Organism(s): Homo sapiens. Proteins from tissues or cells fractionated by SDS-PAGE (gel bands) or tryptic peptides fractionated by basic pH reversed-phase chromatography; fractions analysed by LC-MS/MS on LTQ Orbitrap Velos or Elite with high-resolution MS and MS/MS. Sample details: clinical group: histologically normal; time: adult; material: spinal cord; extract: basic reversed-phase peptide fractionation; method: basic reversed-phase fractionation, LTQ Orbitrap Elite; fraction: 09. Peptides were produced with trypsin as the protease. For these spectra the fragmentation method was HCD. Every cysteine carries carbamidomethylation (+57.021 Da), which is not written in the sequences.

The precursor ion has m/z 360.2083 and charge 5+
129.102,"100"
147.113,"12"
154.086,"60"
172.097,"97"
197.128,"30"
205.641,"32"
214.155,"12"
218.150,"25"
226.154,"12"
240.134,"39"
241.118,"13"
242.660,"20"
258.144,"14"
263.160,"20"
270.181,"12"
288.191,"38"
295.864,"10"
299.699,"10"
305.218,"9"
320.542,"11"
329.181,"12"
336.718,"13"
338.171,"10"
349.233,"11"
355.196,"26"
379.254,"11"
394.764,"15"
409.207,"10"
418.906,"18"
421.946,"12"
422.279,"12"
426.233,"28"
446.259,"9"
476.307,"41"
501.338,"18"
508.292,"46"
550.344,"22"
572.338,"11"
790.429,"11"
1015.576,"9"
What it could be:
1) KEPAVEKPKESKVEAK | very strong, 99%
Modified residues: none; Calculated monoisotopic mass: 1796.0044 Da; Error: +0.4 ppm; From protein: Neurofilament heavy polypeptide (NEFH, P12036); Protein's organism: Homo sapiens; Precursor neutral mass: 1796.005 Da; Order not shown by the fragments: K1-E2, V5-E6, P8-K9, E10-K12, V13-E14
Explained peaks:
mz,ion
147.113,y1
218.150,y2
446.259,y4
790.429,y7
1015.576,y9
508.292,y9^2
572.338,y10^2
258.144,b2
355.196,b3
426.233,b4
129.102,y1-18
329.181,y3-18
240.134,b2-18
241.118,b2-17
338.171,b3-17
409.207,b4-17